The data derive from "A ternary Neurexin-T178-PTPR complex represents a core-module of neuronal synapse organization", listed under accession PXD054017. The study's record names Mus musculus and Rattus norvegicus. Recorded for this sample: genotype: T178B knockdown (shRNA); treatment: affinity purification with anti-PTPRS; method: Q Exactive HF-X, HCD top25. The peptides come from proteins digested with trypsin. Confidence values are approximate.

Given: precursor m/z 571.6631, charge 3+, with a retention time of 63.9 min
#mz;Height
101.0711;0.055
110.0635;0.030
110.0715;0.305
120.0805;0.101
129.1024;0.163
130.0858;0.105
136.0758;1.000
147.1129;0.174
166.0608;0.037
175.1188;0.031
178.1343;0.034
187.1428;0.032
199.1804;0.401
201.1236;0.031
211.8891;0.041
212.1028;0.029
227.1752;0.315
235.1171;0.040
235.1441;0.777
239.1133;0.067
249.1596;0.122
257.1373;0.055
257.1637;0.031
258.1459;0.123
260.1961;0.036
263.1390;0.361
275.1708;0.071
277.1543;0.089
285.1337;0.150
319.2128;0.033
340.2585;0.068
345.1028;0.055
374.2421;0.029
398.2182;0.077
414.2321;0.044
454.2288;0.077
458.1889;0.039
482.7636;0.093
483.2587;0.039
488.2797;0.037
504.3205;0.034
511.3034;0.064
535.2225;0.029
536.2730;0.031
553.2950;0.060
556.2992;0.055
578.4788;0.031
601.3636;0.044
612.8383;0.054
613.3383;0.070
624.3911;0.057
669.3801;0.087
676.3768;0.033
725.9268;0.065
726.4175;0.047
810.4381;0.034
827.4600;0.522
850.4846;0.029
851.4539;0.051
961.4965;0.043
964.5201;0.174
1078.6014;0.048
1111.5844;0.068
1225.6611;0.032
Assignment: VYIIIFHPELNVQK
How sure: 99%
Mods: none
Calculated monoisotopic mass: 1711.9661 Da
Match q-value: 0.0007
Precursor neutral mass: 1711.967 Da
Residues whose order the peaks leave open: V1-Y2, P8-E9
Marked peaks: 101.0711 immonium Q; 110.0715 immonium H; 120.0805 immonium F; 129.1024 y1-H2O; 130.0858 y1-NH3; 136.0758 immonium Y; 147.1129 y1; 199.1804 II-CO internal; 227.1752 II internal; 235.1171 HP internal; 235.1441 a2; 249.1596 YI-CO internal; 257.1373 FH-CO internal; 258.1459 y2-NH3; 263.1390 b2; 275.1708 y2; 277.1543 YI internal; 285.1337 FH internal; 340.2585 III internal; 374.2421 y3; 398.2182 IFH internal; 414.2321 y7^2; 454.2288 PELN internal; 482.7636 y8^2; 488.2797 y4; 511.3034 IIFH internal; 553.2950 PELNV internal; 556.2992 y9^2; 601.3636 y5; 612.8383 y10^2; 613.3383 y10^2 M+1; 669.3801 y11^2; 725.9268 y12^2; 810.4381 y7-NH3; 827.4600 y7; 964.5201 y8; 1111.5844 y9